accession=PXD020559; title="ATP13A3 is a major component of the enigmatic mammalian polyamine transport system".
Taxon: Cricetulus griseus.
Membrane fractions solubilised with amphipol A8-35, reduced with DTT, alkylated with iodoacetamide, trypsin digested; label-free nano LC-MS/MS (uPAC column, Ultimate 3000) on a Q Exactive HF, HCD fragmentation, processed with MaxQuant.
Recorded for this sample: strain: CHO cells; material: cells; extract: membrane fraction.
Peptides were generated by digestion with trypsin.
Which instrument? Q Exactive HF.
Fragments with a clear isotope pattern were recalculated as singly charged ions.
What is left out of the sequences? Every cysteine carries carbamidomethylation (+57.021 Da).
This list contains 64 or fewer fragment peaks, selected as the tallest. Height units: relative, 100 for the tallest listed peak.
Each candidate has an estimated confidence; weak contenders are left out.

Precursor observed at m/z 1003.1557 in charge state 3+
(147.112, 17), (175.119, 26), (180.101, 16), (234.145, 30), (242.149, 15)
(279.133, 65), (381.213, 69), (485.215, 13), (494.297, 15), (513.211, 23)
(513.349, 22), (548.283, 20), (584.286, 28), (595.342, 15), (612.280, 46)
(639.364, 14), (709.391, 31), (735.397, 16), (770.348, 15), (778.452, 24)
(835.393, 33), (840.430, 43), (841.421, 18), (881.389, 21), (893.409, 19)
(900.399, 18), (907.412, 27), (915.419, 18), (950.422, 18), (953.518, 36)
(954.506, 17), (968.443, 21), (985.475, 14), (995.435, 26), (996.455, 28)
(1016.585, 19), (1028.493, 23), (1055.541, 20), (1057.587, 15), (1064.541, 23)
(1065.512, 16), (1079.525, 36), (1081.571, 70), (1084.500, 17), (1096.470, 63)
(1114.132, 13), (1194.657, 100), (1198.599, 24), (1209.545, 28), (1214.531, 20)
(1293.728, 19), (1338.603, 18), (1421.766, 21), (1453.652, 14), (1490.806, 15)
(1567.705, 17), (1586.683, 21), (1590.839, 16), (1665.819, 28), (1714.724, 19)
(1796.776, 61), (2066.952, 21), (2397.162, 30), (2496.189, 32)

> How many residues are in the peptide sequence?
26 amino acid residues.

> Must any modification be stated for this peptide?
Yep: oxidation on M2.

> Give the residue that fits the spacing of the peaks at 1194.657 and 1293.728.
Peak-to-peak difference 99.071; matches valine (V), residue mass 99.068.

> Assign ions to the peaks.
| m/z | ion |
|---|---|
| 147.112 | y1 +K |
| 234.145 | y2 +S |
| 381.213 | y3 +F |
| 494.297 | y4 +I |
| 595.342 | y5 +T |
| 709.391 | y6 +N |
| 840.430 | y7 +M |
| 953.518 | y8 +L |
| 1081.571 | y9 +Q |
| 1194.657 | y10 +I |
| 1293.728 | y11 +V |
| 1421.766 | y12 +Q |
| 1665.819 | y14 +ED |
| 1198.599 | y21++ |
| 513.211 | b4 |
| 612.280 | b5 +V |
| 770.348 | b7 +GT |
| 996.455 | b9 +EP |
| 1214.531 | b11 +SM |
| 1586.683 | b14 +KED |
| 1714.724 | b15 +Q |
| 907.412 | b16++ +V |
| 1084.500 | b19++ +IQL |
| 1064.541 | y9-NH3 |
| 548.283 | b5-CH4SO |
| 835.393 | b8-CH4SO |
| 881.389 | b8-H2O |
| 1453.652 | b13-H2O |
| 1796.776 | b16-NH3 |
| 2496.189 | b22-H2O |
| 485.215 | a4 |
| 584.286 | a5 |
| 242.149 | int IQ |

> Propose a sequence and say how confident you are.
LM(ox)DHVGTEPSMKEDQVIQLMNTIFSK (confident)